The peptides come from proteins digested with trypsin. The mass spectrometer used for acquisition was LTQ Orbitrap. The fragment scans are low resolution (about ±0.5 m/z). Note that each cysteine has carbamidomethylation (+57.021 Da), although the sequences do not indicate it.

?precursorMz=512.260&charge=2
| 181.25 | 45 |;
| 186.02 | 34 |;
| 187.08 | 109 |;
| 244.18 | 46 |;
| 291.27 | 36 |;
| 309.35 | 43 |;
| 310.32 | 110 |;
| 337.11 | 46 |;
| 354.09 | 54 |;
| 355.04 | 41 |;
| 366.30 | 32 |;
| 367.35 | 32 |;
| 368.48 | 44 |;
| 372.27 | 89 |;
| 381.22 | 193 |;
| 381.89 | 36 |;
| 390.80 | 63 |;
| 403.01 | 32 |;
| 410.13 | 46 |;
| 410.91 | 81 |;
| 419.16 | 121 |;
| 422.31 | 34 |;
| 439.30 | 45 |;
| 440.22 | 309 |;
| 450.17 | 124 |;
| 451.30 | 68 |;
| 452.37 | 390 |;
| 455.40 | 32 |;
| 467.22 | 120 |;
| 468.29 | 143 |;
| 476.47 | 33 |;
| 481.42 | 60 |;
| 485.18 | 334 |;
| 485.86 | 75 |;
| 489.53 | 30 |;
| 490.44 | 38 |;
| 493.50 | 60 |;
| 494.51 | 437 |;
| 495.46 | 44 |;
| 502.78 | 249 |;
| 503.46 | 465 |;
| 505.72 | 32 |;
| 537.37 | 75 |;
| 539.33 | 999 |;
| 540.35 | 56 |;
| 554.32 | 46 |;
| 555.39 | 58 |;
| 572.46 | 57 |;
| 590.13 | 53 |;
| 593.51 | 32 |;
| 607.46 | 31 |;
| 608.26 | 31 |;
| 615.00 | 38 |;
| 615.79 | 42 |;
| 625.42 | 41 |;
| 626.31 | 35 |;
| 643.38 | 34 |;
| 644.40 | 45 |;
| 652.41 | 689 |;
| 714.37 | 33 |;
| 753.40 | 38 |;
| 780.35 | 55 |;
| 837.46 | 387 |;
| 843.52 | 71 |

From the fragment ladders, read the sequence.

The precursor appears at m/z 512.260 with charge 2+; its neutral mass is 1022.505 Da.

y series from the C-terminal end, starting value H2O + H+ (19.018):
y? 181.25: +162.23 = residues not identified by this step
y? 310.32: +129.07 = E
y? 381.22: +70.90 = A
y? 452.37: +71.15 = A
y? 539.33: +86.96 = S
y? 652.41: +113.08 = L/I
y? 837.46: +185.05 = maybe A + N, or G + K/Q; order not shown
Delta mass, final y ion to intact peptide (MH+): 186.05 = maybe W, or A + D, or E + G, or S + V; order not shown

b series, N-terminal residue first, counted from a proton (1.007):
b? 187.08: +186.07 = maybe W, or A + D, or E + G, or S + V; order not shown
b? 244.18: +57.10 = G
b? 372.27: +128.09 = K/Q
b? 485.18: +112.91 = L/I
b? 643.38: +158.20 = maybe A + S, or G + T; order not shown
b? 714.37: +70.99 = A
b? 843.52: +129.15 = E
Mass difference, last b ion to MH+ minus H2O: 161.98 = residues not identified by this step

Result: <gap 186.07>G(K/Q)LSAAE<gap 162.23>, incomplete where a mass is shown. Any L could be I.

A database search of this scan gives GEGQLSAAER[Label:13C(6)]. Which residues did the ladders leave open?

GE weighs 186.064, for the gap of 186.07.
R[Label:13C(6)] weighs 162.121, for the gap of 162.23.
The whole peptide comes to 1022.509 Da, against 1022.505 measured.

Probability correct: 99%
Identified fragments:
m/z 181.25: y1
m/z 187.08: b2
m/z 244.18: b3
m/z 310.32: y2
m/z 354.09: b4-H2O
m/z 372.27: b4
m/z 381.22: y3
m/z 419.16: y8++
m/z 452.37: y4
m/z 467.22: b5-H2O
m/z 468.29: b5-NH3
m/z 485.18: b5
m/z 503.46: precursor-H2O++
m/z 539.33: y5
m/z 540.35: y5 13C
m/z 554.32: b6-H2O
m/z 625.42: b7-H2O
m/z 643.38: b7
m/z 652.41: y6
m/z 714.37: b8
m/z 837.46: y8
m/z 843.52: b9